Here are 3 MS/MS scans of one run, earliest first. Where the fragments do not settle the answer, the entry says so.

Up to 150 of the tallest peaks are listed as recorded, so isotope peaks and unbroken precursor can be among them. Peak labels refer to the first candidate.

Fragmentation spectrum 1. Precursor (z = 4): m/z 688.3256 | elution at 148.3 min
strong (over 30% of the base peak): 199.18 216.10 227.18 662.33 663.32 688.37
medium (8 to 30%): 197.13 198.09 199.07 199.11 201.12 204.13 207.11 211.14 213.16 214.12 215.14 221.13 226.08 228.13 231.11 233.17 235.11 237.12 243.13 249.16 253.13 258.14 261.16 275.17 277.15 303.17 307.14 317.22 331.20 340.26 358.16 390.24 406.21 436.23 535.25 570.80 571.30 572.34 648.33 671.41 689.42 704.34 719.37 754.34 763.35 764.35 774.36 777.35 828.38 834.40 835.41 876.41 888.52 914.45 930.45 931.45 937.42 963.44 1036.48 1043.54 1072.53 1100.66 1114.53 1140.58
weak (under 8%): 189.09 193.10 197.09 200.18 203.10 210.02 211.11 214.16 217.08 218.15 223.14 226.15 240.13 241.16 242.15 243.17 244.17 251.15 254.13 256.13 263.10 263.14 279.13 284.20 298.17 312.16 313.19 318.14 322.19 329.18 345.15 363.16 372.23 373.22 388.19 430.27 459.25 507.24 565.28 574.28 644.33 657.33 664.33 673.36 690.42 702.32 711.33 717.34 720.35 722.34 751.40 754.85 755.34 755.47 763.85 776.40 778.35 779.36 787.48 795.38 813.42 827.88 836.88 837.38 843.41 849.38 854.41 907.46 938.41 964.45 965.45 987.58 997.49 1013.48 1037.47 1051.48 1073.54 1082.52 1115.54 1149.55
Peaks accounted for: y2 +C(cam)K = 307.14 | y3 +V = 406.21 | y4 +E = 535.25 | y5 +I = 648.33 | y6 +A = 719.37 | y7 +D = 834.40 | y8 +E = 963.44 | b2 +KP = 226.15 | b3 +F = 373.22 | b12^2+ = 662.33 | b14^2+ +DS = 763.35 | b15^2+ +F = 836.88 | y12-18^2+ = 704.34 | b13-17^2+ = 711.33 | b14-18^2+ = 754.34 | b15-18^2+ = 827.88 | b15-17^2+ = 828.38 | b14-18^2+ M+1 = 754.85 | b14^2+ M+1 = 763.85 | b14^2+ M+2 = 764.35 | y8 M+1 = 964.45 | y8 M+2 = 965.45
Suggested sequence: KPFPINHGETSDDSFLEDAIEVC(cam)K selected as M+2 - fairly high

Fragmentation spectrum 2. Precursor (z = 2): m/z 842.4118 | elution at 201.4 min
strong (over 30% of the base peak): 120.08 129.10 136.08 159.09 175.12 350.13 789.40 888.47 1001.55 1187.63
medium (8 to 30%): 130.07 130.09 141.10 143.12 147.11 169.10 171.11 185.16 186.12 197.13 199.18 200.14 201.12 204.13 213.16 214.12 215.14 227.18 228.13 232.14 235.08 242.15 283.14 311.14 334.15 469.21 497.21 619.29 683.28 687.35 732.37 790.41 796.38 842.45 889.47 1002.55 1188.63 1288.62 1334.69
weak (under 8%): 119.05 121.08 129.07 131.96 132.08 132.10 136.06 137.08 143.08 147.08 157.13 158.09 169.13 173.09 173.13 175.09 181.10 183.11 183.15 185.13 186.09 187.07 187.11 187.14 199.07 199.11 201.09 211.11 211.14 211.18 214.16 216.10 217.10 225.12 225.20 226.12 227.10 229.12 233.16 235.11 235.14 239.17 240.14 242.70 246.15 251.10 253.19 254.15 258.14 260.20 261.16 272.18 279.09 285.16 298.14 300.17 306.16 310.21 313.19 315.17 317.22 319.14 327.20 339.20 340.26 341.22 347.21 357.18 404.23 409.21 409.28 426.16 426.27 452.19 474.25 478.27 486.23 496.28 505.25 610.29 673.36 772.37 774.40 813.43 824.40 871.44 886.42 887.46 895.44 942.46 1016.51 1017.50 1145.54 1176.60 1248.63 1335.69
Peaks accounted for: y1 +R = 175.12 | y2 +G = 232.14 | y4 +SW = 505.25 | y5 +N = 619.29 | y6 +L = 732.37 | y7 +G = 789.40 | y8 +V = 888.47 | y9 +L = 1001.55 | y10 +W = 1187.63 | y11 +F = 1334.69 | b2 +AD = 187.07 | b3 +Y = 350.13 | b4 +F = 497.21 | b5 +W = 683.28 | b6 +L = 796.38 | b7 +V = 895.44 | y1-17 = 158.09 | y7-17 = 772.37 | y8-17 = 871.44 | a4 = 469.21 | GL-28 internal = 143.12 | GL internal = 171.11 | LV-28 internal = 185.16 | LN-28 internal = 200.14 | LV internal = 213.16 | LN internal = 228.13 | DY-28 internal = 251.10 | WL-28 internal = 272.18 | DY internal = 279.09 | YF-28 internal = 283.14 | GLN internal = 285.16 | WL internal = 300.17 | FW-28 internal = 306.16 | YF internal = 311.14 | LNS internal = 315.17 | FW internal = 334.15 | DYF internal = 426.16 | imm. F = 120.08 | imm. Y = 136.08 | imm. W = 159.09 | imm. F M+1 = 121.08 | imm. Y M+1 = 137.08 | y7 M+1 = 790.41 | y8 M+1 = 889.47 | y9 M+1 = 1002.55 | y10 M+1 = 1188.63 | y11 M+1 = 1335.69
Suggested sequence: ADYFWLVGLNSWGR - high
Precursor mass error: -6.8 ppm

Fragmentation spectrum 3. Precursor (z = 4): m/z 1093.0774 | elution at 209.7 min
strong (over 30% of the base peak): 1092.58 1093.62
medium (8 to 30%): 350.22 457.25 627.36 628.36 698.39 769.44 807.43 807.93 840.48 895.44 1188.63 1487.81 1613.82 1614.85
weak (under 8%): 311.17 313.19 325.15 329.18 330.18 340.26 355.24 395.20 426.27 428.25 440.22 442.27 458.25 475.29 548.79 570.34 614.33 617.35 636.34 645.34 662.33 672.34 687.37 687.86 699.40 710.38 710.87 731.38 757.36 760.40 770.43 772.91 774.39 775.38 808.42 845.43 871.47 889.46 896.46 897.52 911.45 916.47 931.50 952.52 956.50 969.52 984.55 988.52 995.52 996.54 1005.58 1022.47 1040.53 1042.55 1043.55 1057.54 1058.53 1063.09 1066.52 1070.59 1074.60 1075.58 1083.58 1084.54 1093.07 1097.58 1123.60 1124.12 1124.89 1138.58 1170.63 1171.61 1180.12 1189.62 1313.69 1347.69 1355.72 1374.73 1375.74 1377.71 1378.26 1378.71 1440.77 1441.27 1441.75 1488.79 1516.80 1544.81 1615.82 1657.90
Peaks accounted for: -
Suggested sequence: unassigned

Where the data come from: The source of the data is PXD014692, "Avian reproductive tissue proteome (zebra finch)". The sample was obtained from Taeniopygia guttata. The sample: run type: fraction series; extract: RIPA buffer protein extract, SDS-PAGE in-gel tryptic digest. Digestion of the proteins employed trypsin. Data were collected with HCD fragmentation on Q Exactive.